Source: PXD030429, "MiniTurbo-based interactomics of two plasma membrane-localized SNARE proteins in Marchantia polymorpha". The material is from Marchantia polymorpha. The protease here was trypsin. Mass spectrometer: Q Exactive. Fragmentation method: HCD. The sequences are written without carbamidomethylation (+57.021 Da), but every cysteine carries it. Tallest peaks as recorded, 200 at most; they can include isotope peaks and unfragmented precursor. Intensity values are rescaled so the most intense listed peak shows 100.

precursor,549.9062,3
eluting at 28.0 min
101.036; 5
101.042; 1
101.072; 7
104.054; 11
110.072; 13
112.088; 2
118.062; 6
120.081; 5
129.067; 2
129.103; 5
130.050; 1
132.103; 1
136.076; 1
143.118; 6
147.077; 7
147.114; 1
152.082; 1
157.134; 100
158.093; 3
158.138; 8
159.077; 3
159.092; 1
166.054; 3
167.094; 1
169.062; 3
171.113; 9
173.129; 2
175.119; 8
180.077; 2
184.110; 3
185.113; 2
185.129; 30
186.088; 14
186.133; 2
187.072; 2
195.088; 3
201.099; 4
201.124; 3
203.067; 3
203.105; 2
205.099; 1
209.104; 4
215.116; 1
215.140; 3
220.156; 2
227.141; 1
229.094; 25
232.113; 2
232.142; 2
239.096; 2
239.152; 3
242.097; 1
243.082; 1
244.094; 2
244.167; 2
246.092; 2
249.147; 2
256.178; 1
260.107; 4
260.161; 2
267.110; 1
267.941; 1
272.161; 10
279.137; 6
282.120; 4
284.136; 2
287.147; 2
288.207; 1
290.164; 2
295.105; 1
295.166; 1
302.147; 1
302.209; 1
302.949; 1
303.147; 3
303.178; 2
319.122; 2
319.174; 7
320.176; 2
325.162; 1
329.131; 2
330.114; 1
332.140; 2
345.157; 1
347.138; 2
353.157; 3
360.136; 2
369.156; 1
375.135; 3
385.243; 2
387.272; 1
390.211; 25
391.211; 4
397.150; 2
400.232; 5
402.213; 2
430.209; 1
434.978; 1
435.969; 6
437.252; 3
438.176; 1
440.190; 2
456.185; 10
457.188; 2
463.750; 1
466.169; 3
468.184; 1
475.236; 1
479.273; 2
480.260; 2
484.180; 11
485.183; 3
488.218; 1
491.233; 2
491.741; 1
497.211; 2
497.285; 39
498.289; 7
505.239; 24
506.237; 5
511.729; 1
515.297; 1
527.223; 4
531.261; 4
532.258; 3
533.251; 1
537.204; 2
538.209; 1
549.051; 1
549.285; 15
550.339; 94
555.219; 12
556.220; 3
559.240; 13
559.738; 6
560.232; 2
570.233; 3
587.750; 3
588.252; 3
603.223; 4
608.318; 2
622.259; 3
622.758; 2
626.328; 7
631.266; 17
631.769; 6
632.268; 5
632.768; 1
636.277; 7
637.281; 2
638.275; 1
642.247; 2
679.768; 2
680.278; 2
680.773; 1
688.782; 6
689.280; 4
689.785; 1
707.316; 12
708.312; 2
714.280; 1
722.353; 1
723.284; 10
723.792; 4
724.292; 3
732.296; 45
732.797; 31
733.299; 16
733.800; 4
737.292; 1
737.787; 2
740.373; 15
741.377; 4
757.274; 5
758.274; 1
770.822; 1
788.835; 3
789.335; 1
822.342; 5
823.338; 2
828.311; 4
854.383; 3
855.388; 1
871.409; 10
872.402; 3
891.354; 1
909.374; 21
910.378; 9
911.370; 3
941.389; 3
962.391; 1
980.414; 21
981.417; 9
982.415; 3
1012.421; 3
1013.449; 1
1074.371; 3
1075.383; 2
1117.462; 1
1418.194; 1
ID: ALSDSGHASDAMDASGR - very high
Modified residues: none
Elemental formula: C63H102N22O28S
Monoisotopic mass: 1646.6955 Da
Matched intensity: 51%
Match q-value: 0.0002
Assigned peaks:
- 157.134: a(2)+
- 732.296: y(15)++
- 732.797: y(15)++ isotope
- 185.129: b(2)+
- 390.211: y(4)+
- 505.239: y(5)+
- 980.414: y(10)+
- 909.374: y(9)+
- 631.266: y(13)++
- 733.299: y(15)++ 2nd isotope
- 110.072: H immonium
- 559.240: y(11)++
- 707.316: y(7)+
- 104.054: M immonium
- 272.161: b(3)+
- 723.284: y(15)-H2O++
- 910.378: y(9)+ isotope
- 981.417: y(10)+ isotope
- 175.119: y(1)+
- 158.138: a(2)+ isotope
- 319.174: y(3)+
- 636.277: y(6)+
- 559.738: y(11)++ isotope
- 688.782: y(14)++
- 631.769: y(13)++ isotope
- 822.342: y(8)+
- 632.268: y(13)++ 2nd isotope
- 723.792: y(15)-H2O++ isotope
- 689.280: y(14)++ isotope
- 733.800: y(15)++ 3rd isotope
- 282.120: int(SGH)
- 209.104: int(HA)
- 391.211: y(4)+ isotope
- 353.157: int(SGHA)
- 982.415: y(10)+ 2nd isotope
- 201.124: int(LS)
- 158.093: y(1)-NH3+
- 587.750: y(12)++
- 788.835: y(16)++
- 622.259: y(13)-H2O++
- 724.292: y(15)-H2O++ 2nd isotope
- 195.088: int(GH)
- 159.077: int(AS)
- 203.067: int(SD)
- 588.252: y(12)++ isotope
- 186.133: b(2)+ isotope
- 173.129: int(LS-CO)
- 637.281: y(6)+ isotope
- 320.176: y(3)+ isotope
- 823.338: y(8)+ isotope
- 232.142: y(2)+
- 244.167: a(3)+
- 622.758: y(13)-H2O++ isotope
- 187.072: int(DA)
- 397.150: int(DSGH)
- 112.088: R-NH3 immonium
- 679.768: y(14)-H2O++
- 789.335: y(16)++ isotope
- 302.147: y(3)-NH3+
- 632.768: y(13)++ 3rd isotope
- 345.157: y(7)-H2O++
- 689.785: y(14)++ 2nd isotope
- 1117.462: y(11)+
- 215.116: y(2)-NH3+
- 167.094: int(GH-CO)